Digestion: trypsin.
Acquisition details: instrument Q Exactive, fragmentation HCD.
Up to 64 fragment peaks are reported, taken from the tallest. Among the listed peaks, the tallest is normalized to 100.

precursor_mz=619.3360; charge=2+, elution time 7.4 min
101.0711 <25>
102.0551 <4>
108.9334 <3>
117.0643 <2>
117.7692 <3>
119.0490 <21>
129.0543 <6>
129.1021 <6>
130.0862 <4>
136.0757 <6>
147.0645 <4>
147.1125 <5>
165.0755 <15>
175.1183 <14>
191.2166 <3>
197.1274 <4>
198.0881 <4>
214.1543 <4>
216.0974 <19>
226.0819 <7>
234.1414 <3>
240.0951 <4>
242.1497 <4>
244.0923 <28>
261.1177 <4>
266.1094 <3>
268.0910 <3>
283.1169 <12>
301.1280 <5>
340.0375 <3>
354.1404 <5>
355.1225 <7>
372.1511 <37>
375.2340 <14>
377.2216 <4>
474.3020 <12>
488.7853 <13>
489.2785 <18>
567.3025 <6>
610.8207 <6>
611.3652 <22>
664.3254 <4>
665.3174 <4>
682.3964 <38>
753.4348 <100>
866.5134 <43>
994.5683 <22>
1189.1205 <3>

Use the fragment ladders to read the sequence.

The precursor has m/z 619.3360 and charge 2+, which gives a neutral mass of 1236.657 Da.

y fragments, read from the C-terminus, starting with one water and one proton (19.018):
y1 175.1183: +156.1005 = R
y3 375.2340: +200.1157 = a gap that may be L/I + S, or T + V (this step gives no order)
y4 474.3020: +99.0680 = V
y5 611.3652: +137.0632 = H
y6 682.3964: +71.0312 = A
y7 753.4348: +71.0384 = A
y8 866.5134: +113.0786 = L/I
y9 994.5683: +128.0549 = Q
From the last y ion to the whole peptide (MH+): 243.10 = a gap that may be D + Q, or E + N, or G + W (this step gives no order)

Reading the b ions from the N-terminus, with a proton (1.007) as the start:
b2 244.0923: +243.0850 = a gap that may be D + Q, or E + N, or G + W (this step gives no order)
b3 372.1511: +128.0588 = Q

That gives <243.0850>QLAAHV<200.1157>R; these steps do not settle the rest. Mass does not tell L from I, so L stands for either.

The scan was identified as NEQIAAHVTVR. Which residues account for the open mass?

243.0850 Da is NE, whose residues add up to 243.086.
200.1157 Da is TV, whose residues add up to 200.116.
The peptide's calculated mass is 1236.657 Da.

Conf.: 99%
Fragment ions: y1 +R (175.1183), y3 +TV (375.2340), y4 +V (474.3020), y5 +H (611.3652), y6 +A (682.3964), y7 +A (753.4348), y7²⁺ (377.2216), y8 +I (866.5134), y9 +Q (994.5683), b2 +NE (244.0923), b3 +Q (372.1511), y9-H2O²⁺ (488.7853), y9-NH3²⁺ (489.2785), b2-H2O (226.0819), b3-H2O (354.1404), b3-NH3 (355.1225), a2 (216.0974), parent-NH3²⁺ (610.8207), internal QI-CO (214.1543), internal QI (242.1497), imm. Q (101.0711), imm. E (102.0551)